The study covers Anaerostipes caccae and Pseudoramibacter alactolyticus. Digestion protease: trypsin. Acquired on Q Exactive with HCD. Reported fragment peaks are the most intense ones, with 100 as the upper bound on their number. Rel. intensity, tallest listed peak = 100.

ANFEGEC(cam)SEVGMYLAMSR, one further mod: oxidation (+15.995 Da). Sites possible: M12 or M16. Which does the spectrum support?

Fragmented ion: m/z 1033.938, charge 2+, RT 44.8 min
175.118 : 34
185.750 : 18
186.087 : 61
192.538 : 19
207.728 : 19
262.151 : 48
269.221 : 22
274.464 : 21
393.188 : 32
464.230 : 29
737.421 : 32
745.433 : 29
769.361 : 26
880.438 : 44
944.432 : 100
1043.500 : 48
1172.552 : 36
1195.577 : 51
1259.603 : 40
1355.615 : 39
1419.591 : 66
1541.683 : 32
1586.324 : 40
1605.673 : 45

Ion(s) y_3 at 393.188 and y_4 at 464.230: match for M12, no match for M16. It sits on M12: ANFEGEC(cam)SEVGM(ox)YLAMSR.

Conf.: 99%
Peak identities: 175.118 y_1, 186.087 b_2, 262.151 y_2, 393.188 y_3, 464.230 y_4, 880.438 y_8-CH4SO, 944.432 y_8, 1043.500 y_9, 1172.552 y_10, 1195.577 y_11-CH4SO, 1355.615 y_12-CH4SO, 1419.591 y_12, 1605.673 y_14